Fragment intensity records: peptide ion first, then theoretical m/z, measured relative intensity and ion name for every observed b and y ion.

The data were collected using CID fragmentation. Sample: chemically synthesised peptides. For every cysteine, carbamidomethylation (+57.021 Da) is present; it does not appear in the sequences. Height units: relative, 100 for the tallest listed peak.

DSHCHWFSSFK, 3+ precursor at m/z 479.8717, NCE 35
    468.245 100.0 (y(4))
    615.314 88.0 (y(5))
    637.215 85.8 (b(5))
    549.745 85.1 (y(8)^2)
    618.274 71.8 (y(9)^2)
    401.200 44.5 (y(6)^2)
    801.393 30.3 (y(6))
    319.111 24.1 (b(5)^2)
    469.730 21.2 (y(7)^2)
    572.717 13.1 (b(9)^2)
    340.125 9.0 (b(3))
    381.213 8.4 (y(3))
    529.201 5.8 (b(8)^2)
    646.251 5.7 (b(10)^2)
    500.156 5.6 (b(4))
    147.113 5.2 (y(1))
    823.294 5.2 (b(6))
    203.066 4.9 (b(2))
    294.181 4.7 (y(2))
    485.685 4.0 (b(7)^2)
    938.452 2.7 (y(7))
    661.790 2.0 (y(10)^2)
    970.362 2.0 (b(7))
    308.160 1.9 (y(5)^2)
    1144.427 0.9 (b(9))
    191.110 0.9 (y(3)^2)
    1057.395 0.6 (b(8))
    1098.483 0.2 (y(8))

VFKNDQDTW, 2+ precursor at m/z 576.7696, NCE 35
    948.442 100.0 (b(8))
    906.395 97.2 (y(7))
    205.097 49.4 (y(1))
    847.394 38.1 (b(7))
    732.367 34.9 (b(6))
    306.145 25.9 (y(2))
    604.309 25.9 (b(5))
    247.144 24.0 (b(2))
    778.300 23.4 (y(6))
    474.725 20.9 (b(8)^2)
    549.230 19.3 (y(4))
    527.235 14.0 (y(8)^2)
    421.172 11.8 (y(3))
    1053.464 9.8 (y(8))
    489.282 7.2 (b(4))
    375.239 5.9 (b(3))
    664.257 4.6 (y(5))
    245.145 1.8 (b(4)^2)
    424.201 0.9 (b(7)^2)
    453.701 0.4 (y(7)^2)

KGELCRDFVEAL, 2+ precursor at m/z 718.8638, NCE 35
    653.316 100.0 (b(11)^2)
    617.798 80.7 (b(10)^2)
    553.277 23.7 (b(9)^2)
    859.409 22.1 (b(7))
    1308.625 16.5 (y(11))
    1105.546 15.5 (b(9))
    1009.477 6.8 (y(8))
    588.281 6.7 (b(5))
    1006.477 6.4 (b(8))
    1122.561 5.6 (y(9))
    503.742 5.4 (b(8)^2)
    1234.589 4.1 (b(10))
    578.318 3.5 (y(5))
    849.446 3.4 (y(7))
    430.208 2.8 (b(7)^2)
    744.382 2.6 (b(6))
    1251.604 2.5 (y(10))
    315.166 2.0 (b(3))
    428.250 1.7 (b(4))
    654.816 1.7 (y(11)^2)
    332.182 1.5 (y(3))
    431.250 0.9 (y(4))
    1305.626 0.7 (b(11))
    693.345 0.4 (y(6))
    425.227 0.3 (y(7)^2)
    372.695 0.3 (b(6)^2)
    626.306 0.2 (y(10)^2)
    505.242 0.2 (y(8)^2)
    203.139 0.1 (y(2))

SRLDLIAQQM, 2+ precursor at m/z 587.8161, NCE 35
    698.420 100.0 (b(6))
    513.291 57.4 (b(9)^2)
    477.213 43.7 (y(4))
    769.457 38.9 (b(7))
    897.515 38.7 (b(8))
    278.117 23.0 (y(2))
    472.251 17.0 (b(4))
    449.261 13.8 (b(8)^2)
    406.175 9.8 (y(3))
    1025.574 8.2 (b(9))
    385.232 4.5 (b(7)^2)
    703.381 3.0 (y(6))
    931.492 2.6 (y(8))
    244.140 2.0 (b(2))
    357.224 1.6 (b(3))
    544.300 1.3 (y(9)^2)
    818.408 1.1 (y(7))
    293.171 0.1 (b(5)^2)
    585.336 0.1 (b(5))
    590.297 0.1 (y(5))